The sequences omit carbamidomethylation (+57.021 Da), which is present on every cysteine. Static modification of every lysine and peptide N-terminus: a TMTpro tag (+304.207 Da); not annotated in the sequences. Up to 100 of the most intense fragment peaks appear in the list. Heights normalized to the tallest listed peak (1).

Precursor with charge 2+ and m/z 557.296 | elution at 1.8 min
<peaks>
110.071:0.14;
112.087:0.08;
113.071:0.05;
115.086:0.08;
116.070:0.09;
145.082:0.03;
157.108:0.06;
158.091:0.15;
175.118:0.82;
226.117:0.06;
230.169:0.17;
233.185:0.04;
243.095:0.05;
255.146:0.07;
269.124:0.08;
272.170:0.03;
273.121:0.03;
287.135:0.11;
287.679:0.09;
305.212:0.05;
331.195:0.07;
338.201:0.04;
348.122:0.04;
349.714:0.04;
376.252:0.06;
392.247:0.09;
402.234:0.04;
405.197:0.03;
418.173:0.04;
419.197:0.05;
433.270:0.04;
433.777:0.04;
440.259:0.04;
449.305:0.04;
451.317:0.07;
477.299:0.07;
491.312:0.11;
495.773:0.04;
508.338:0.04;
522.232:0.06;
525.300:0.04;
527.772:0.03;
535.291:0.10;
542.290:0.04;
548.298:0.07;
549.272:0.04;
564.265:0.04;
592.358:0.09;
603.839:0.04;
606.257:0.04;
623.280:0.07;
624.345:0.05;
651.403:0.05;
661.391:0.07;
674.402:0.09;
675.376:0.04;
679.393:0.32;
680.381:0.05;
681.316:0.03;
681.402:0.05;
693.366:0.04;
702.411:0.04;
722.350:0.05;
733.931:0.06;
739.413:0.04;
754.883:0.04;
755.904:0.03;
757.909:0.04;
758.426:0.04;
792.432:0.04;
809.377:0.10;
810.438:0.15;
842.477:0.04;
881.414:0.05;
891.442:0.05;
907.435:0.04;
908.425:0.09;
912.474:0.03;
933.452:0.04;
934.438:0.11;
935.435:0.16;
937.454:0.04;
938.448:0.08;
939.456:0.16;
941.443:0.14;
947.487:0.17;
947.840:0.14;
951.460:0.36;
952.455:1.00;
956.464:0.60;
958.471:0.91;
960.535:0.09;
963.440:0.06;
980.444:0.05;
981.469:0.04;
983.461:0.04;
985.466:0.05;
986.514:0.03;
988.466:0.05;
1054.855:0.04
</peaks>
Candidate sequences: {"SVTSMER": "99%"}
Molecular formula: C39[13C]7H81N11[15N]2O16S; Share of listed intensity explained: 26%; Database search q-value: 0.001
Marked peaks: immonium R-17 at 112.087 | y(1)-18 at 157.108 | y(1)-17 at 158.091 | y(1) at 175.118 | y(2)-17 at 287.135 | cleaved tag at 305.212 | internal SME at 348.122 | b(1) at 392.247 | y(3)-17 at 418.173 | internal VTSM at 419.197 | b(2) at 491.312 | y(4) at 522.232 | parent-18(2+) at 548.298 | b(3) at 592.358 | y(5)-17 at 606.257 | y(5) at 623.280 | a(4) at 651.403 | b(4)-18 at 661.391 | b(4) at 679.393 | y(6) at 722.350 | b(5)-18 at 792.432 | b(5) at 810.438

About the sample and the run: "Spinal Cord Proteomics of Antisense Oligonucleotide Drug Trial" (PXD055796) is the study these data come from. In terms of species, the sample is from Homo sapiens. Proteins were digested with trypsin. Fragmentation was carried out by HCD, with Orbitrap Astral as the instrument.